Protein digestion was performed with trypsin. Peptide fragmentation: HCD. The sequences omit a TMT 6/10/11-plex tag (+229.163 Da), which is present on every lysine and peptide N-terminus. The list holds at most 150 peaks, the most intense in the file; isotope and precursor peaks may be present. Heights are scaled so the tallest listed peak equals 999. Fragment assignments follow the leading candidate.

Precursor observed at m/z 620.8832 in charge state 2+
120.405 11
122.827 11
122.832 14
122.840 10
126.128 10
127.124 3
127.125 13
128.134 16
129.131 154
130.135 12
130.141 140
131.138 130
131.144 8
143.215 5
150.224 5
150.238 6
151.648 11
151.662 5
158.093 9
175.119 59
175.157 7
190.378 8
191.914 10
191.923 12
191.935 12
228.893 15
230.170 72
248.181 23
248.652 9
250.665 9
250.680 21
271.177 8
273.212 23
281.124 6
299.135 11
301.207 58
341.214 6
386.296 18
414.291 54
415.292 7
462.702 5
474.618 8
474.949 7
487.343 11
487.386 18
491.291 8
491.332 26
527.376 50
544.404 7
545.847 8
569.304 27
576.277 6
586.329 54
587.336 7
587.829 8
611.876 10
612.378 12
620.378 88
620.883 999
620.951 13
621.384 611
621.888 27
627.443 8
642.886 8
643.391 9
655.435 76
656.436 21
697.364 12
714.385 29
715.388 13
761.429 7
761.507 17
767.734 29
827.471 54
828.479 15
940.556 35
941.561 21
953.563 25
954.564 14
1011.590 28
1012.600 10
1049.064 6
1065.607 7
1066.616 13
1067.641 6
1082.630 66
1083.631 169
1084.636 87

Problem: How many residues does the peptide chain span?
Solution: 10 residues long.

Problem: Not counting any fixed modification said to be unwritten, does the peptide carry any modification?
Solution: No, none to report.

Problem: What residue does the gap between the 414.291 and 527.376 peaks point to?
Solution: The step is 113.085; leucine or isoleucine (L/I) has residue mass 113.084 and matches it.

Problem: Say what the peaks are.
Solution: 175.119: y1+; 586.329: y6+; 714.385: y7+; 827.471: y8+; 940.556: y9+; 301.207: b1+; 414.291: b2+; 527.376: b3+; 655.435: b4+; 953.563: b8+; 158.093: y1-NH3+; 271.177: y2-NH3+; 569.304: y6-NH3+; 697.364: y7-NH3+; 273.212: a1+; 386.296: a2+; 627.443: a4+; 611.876: precursor-H2O++; 620.883: precursor++; 299.135: internal PGGS; 230.170: intact tag; 126.128: reporter ion; 127.124: reporter ion; 127.125: reporter ion; 128.134: reporter ion; 129.131: reporter ion; 130.135: reporter ion; 130.141: reporter ion; 131.138: reporter ion; 131.144: reporter ion; 415.292: b2+ iso1; 587.336: y6+ iso1; 612.378: precursor-H2O++ iso1; 621.384: precursor++ iso1; 621.888: precursor++ iso2; 656.436: b4+ iso1; 715.388: y7+ iso1; 828.479: y8+ iso1; 941.561: y9+ iso1; 954.564: b8+ iso1

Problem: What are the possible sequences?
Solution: AIIQPGGSIR
Est. probability: 99%